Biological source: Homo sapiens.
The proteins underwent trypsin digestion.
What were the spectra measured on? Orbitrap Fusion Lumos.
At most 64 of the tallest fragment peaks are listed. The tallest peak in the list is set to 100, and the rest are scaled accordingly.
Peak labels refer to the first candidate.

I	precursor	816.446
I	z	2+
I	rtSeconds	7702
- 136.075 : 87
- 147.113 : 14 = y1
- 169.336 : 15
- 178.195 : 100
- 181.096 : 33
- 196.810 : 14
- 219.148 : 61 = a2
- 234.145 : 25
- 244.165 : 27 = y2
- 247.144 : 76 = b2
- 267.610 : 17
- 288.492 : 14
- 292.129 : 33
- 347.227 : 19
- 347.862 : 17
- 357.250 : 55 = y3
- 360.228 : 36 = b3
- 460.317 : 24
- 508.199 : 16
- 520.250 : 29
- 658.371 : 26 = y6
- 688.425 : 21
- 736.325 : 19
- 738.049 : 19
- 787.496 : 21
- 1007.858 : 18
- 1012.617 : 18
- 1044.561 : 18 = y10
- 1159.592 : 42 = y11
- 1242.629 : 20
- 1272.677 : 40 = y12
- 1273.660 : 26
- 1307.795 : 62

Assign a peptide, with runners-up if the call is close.
VFLLDGTEVSVDLPK
Estimated probability: 0.99
Likely also present: LSTANDEIVEVLLSK [z=2] - 234.145 is y2, 347.227 is y3, 460.317 is y4, 688.425 is y6, 787.496 is y7